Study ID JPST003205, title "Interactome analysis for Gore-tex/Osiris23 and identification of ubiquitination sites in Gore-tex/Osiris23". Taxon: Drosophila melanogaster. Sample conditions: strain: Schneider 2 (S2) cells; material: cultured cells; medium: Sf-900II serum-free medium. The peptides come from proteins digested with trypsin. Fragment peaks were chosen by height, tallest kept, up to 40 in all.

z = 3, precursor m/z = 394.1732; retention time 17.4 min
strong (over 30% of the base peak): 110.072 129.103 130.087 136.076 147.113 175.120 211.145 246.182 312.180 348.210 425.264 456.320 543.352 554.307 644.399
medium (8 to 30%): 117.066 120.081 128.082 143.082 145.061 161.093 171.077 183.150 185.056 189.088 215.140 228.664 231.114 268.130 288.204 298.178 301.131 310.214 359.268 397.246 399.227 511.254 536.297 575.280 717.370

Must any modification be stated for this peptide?
Yes, it carries oxidation on M1.

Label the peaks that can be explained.
mz,ion
175.12,y1
312.18,y2
425.26,y3
554.31,y4
717.37,y5
536.30,y4-H2O
171.08,b2-CH4SO
110.07,immonium H
136.08,immonium Y

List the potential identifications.
M(+15.99)SDNYELHR
Certainty: confident, 99%

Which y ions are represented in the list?
y1, y2, y3, y4 and y5.